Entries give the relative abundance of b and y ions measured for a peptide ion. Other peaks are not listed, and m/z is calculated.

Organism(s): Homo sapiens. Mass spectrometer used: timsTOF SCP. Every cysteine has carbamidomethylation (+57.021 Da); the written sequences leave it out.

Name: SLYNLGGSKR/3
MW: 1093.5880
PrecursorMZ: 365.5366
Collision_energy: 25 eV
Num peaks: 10
303.214 20 y2
309.190 30 y6++
366.212 35 y7++
390.246 16 y3
447.267 29 y4
504.285 100 y9++
504.289 75 y5
617.373 54 y6
731.416 19 y7
894.479 13 y8

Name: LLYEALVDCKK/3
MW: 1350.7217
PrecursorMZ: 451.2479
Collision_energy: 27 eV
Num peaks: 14
381.713 100 y6++
417.231 53 y7++
435.238 57 y3
481.752 79 y8++
519.281 30 b4
550.265 68 y4
563.284 46 y9++
590.318 14 b5
649.334 46 y5
703.403 34 b6
762.418 36 y6
833.455 36 y7
962.498 15 y8
1125.561 17 y9

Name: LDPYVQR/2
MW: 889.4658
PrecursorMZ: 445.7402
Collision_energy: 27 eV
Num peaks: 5
303.178 30 y2
402.246 65 y3
565.309 77 y4
662.362 100 y5
777.389 34 y6

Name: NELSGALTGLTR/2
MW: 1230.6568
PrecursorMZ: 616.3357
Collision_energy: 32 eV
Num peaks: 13
244.093 34 b2
276.167 40 y2
357.177 40 b3
444.209 30 b4
446.272 28 y4
547.320 48 y5
572.267 37 b6
660.404 16 y6
685.352 20 b7
731.441 30 y7
788.462 45 y8
875.495 100 y9
988.579 27 y10

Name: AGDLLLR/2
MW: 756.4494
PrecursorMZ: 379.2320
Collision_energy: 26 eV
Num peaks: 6
244.093 22 b3
288.203 4 y2
401.287 29 y3
514.371 36 y4
629.398 100 y5
686.420 34 y6

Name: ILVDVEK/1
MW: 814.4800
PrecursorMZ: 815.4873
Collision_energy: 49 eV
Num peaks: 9
227.175 100 b2
276.155 64 y2
375.224 52 y3
441.271 66 b4
490.251 94 y4
540.339 85 b5
589.319 55 y5
669.382 62 b6
702.403 98 y6